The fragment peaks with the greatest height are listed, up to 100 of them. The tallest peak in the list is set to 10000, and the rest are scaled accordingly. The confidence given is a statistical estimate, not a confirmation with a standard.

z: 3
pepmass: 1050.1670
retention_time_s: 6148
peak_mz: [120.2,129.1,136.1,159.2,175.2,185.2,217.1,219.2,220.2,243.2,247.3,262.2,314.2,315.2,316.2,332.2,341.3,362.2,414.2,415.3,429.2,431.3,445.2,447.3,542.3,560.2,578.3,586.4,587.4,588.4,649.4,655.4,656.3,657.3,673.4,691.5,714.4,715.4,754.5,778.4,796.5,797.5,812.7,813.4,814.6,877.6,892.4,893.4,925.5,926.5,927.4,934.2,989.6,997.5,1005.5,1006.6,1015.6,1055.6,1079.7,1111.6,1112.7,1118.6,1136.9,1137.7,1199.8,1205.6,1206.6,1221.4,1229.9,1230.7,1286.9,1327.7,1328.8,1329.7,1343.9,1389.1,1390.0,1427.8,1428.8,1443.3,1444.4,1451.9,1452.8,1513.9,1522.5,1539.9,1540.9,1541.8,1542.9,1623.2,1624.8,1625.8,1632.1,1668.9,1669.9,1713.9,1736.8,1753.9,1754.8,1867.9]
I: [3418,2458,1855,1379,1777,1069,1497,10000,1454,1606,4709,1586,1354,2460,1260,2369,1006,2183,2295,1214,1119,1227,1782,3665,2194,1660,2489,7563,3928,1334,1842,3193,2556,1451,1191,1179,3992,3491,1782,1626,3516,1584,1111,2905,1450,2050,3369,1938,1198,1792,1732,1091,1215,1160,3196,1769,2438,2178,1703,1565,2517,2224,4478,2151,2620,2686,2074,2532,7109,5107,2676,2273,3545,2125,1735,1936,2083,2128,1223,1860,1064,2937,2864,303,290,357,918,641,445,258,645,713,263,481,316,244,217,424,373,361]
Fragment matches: y1 +R (175.2), y2 +S (262.2), y4 +GK (447.3), y6 +SD (649.4), y7 +E (778.4), y8 +N (892.4), y9 +L (1005.5), y10 +L (1118.6), y11 +S (1205.6), y14 +YQQ (1624.8), y14³⁺ (542.3), y15 +E (1753.9), y15²⁺ (877.6), y16²⁺ +L (934.2), y17²⁺ +Y (1015.6), y18²⁺ +Q (1079.7), y19²⁺ +N (1136.9), y20²⁺ +W (1229.9), y22²⁺ +DI (1343.9), y24²⁺ +DT (1451.9), b2 +FV (247.3), b3 +D (362.2), b5 +TD (578.3), b6 +I (691.5), y15-NH3 (1736.8), b4-H2O (445.2), b6-H2O (673.4), a2 (219.2), imm(F) (120.2), imm(Y) (136.1), imm(W) (159.2), y8 isotope (893.4), y9 isotope (1006.6), y11 isotope (1206.6), y14 isotope (1625.8), y15 isotope (1754.8)
Likeliest peptide: FVDTDIWNQYLEYQQSLLNESDGKSR [confident, 99%]
Modifications: none | Mass error: +0.2 ppm | Share of listed intensity explained: 42% | Backbone bonds with an ion: 20 of 25 | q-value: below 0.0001 | Precursor neutral mass: 3147.479 Da

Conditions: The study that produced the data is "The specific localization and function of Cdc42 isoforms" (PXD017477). Sample from Homo sapiens. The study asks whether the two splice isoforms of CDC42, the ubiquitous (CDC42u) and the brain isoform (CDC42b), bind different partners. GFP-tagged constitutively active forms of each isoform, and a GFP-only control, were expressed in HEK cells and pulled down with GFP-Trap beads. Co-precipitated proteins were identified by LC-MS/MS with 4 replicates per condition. Enzyme: trypsin. The measurements used Orbitrap Fusion as the mass spectrometer and HCD for fragmentation. Low-resolution MS/MS; allow 0.5 m/z on fragment masses.